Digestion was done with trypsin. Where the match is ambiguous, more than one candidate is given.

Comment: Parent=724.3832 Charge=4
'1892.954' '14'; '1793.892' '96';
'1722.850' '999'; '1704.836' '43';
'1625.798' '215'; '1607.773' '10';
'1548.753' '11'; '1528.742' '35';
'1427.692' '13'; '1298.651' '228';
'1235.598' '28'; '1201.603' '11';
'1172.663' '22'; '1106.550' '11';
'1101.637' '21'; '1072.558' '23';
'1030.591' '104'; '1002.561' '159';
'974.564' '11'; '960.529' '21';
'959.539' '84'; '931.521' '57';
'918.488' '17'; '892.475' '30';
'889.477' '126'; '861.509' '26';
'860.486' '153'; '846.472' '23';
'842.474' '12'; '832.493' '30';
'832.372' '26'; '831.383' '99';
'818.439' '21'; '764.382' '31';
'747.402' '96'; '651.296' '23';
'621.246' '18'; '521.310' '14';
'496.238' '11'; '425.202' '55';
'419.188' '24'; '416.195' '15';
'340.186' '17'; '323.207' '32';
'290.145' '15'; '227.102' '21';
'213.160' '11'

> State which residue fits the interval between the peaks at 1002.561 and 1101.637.
The gap comes to 99.076. The residue that fits is valine (V), residue mass 99.068.

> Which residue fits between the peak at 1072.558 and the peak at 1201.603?
The separation is 129.045, consistent with glutamate (E) at residue mass 129.043.

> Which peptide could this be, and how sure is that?
AAPPKPTPEIVAPPTEPEIKPISDEDR
Match probability: 99%

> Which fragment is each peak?
213.160 = internal-IV | 227.102 = internal-PE | 290.145 = y2 | 323.207 = internal-PPK | 340.186 = internal-PEI | 416.195 = y7++ | 419.188 = y3 | 425.202 = internal-PTPE | 521.310 = internal-PPKPT | 621.246 = y5 | 651.296 = internal-PPTEPE | 831.383 = y7 | 889.477 = b9 | 974.564 = a10 | 1002.561 = b10 | 1072.558 = y9 | 1101.637 = b11 | 1172.663 = b12 | 1201.603 = y10 | 1298.651 = y11 | 1427.692 = y12 | 1528.742 = y13 | 1625.798 = y14 | 1704.836 = y15-H2O | 1722.850 = y15 | 1793.892 = y16 | 1892.954 = y17

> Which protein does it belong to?
TRUD domain-containing protein (SMACR_02190, A0A8S8ZRL7), residues 71 to 97.

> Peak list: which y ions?
y2, y3, y5, y7, y9, y10, y11, y12, y13, y14, y15, y16 and y17.

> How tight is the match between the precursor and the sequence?
The calculated m/z equals 724.3841; accordingly, the error equals -1.2 ppm.

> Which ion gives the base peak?
Identity of m/z 1722.850: y15 - the last 15 residues (PPTEPEIKPISDEDR), charge 1+.